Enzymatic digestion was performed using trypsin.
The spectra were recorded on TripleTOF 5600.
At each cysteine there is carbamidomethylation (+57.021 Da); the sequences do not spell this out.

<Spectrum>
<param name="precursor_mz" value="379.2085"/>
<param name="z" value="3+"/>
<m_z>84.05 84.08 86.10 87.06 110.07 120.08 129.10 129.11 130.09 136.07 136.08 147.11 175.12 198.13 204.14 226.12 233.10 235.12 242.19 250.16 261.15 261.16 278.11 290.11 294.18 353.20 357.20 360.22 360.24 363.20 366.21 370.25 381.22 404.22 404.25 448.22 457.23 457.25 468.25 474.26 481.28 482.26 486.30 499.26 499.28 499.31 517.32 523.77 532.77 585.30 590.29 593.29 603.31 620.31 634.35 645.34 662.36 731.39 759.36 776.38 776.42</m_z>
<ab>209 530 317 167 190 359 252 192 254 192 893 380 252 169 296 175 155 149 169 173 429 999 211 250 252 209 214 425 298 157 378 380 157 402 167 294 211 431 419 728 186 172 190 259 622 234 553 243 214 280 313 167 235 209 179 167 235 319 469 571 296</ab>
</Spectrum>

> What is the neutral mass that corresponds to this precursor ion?
1134.604 Da [(m/z − 1.00728) × 3].

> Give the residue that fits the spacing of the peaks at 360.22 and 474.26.
Taking the difference yields 114.04, in agreement with asparagine (N), residue mass 114.04.

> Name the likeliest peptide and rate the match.
KLQEYNVGGK
Estimated probability: 0.99

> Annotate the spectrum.
84.08 -> K-NH3 immonium, 86.10 -> L/I immonium, 129.10 -> y1-H2O, 130.09 -> y1-NH3, 136.08 -> Y immonium, 147.11 -> y1, 204.14 -> y2, 242.19 -> b2, 261.16 -> y3, 360.22 -> y4, 474.26 -> y5, 481.28 -> b4-H2O, 482.26 -> b4-NH3, 499.28 -> b4, 620.31 -> y6-NH3, 662.36 -> b5, 759.36 -> b6-NH3, 776.38 -> b6

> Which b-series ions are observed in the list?
b2, b4, b5 and b6.

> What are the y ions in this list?
y1, y2, y3, y4 and y5.